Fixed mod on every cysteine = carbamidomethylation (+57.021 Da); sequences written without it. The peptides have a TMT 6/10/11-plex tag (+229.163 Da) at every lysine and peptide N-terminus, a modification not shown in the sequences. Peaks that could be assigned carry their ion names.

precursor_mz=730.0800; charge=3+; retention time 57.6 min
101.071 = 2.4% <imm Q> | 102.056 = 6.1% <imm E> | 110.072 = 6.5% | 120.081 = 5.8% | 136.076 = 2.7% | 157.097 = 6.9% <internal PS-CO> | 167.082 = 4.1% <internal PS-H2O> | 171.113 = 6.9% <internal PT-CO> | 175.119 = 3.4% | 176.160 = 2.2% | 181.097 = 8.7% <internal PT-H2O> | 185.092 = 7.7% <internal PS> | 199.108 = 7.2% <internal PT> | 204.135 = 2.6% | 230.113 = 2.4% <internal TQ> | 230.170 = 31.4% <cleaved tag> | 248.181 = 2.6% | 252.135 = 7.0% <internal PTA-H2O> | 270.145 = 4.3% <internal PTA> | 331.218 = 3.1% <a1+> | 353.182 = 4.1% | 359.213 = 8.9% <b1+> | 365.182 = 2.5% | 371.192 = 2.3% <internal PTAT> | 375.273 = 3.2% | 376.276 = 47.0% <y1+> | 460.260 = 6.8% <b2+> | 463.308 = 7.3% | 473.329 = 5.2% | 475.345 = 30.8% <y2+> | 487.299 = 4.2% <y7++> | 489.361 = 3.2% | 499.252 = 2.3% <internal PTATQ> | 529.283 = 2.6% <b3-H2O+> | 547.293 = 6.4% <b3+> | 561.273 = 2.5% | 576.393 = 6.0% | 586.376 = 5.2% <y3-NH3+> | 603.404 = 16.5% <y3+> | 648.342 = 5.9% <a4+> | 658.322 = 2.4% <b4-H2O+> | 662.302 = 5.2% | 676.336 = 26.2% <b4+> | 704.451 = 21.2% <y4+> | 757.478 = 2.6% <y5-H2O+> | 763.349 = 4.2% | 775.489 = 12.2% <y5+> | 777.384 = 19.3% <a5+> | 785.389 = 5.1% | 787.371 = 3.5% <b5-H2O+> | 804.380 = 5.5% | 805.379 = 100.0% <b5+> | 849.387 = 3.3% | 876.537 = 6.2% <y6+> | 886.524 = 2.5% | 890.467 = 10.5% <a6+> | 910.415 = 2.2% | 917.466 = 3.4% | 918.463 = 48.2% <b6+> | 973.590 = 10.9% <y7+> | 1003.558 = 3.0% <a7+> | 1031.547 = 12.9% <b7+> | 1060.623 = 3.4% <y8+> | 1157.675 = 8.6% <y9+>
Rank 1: ETSEELLPSPTATQVK (very high, 99%)
PTMs: only the fixed ones | Elemental formula: C90[13C]8H164N20[15N]2O33 | Monoisotopic mass: 2187.2040 Da | Precursor error: +6.5 ppm | Intensity explained: 85% | Cleavages seen: 15 of 15 | From protein: NADH dehydrogenase [ubiquinone] 1 alpha subcomplex assembly factor 2 (Ndufaf2, Q59J78) | Residues: 114-129 | Protein's organism: Mus musculus | Neutral mass: 2187.218 Da

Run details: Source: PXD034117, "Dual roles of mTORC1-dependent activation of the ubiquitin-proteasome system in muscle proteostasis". Sample species: Mus musculus. Conditions of this sample: material: skeletal muscle. Protease: trypsin. MS used: Q Exactive HF.